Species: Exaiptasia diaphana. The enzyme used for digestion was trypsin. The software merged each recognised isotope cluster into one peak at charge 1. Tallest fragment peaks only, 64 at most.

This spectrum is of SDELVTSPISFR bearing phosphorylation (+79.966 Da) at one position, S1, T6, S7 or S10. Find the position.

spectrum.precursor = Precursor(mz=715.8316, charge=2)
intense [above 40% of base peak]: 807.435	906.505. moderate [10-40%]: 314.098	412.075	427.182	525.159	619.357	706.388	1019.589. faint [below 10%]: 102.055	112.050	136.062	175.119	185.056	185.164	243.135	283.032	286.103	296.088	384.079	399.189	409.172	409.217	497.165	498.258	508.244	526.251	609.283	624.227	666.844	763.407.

The site of modification is S1; the peptide is S(+79.97)DELVTSPISFR. S1, not T6, is consistent with b(3) at 412.075, y(7) at 807.435 and y(8) at 906.505. S1 fits b(3) at 412.075, y(7) at 807.435 and y(8) at 906.505; the alternative, S7, fails to. b(3) at 412.075, y(7) at 807.435 and y(8) at 906.505 will fit S1 but will not fit S10.

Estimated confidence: 99%
Identified fragments:
807.44 → y(7)
906.51 → y(8)
314.10 → b(3)-H3PO4
412.08 → b(3)
1019.59 → y(9)
427.18 → b(4)-H3PO4
706.39 → y(6)
619.36 → y(5)
525.16 → b(4)
526.25 → b(5)-H3PO4
283.03 → b(2)
185.06 → b(2)-H3PO4
497.17 → a(4)
409.22 → y(3)
666.84 → precursor-H3PO4^2
243.14 → int(EL)
384.08 → a(3)
175.12 → y(1)
102.06 → imm. E
624.23 → b(5)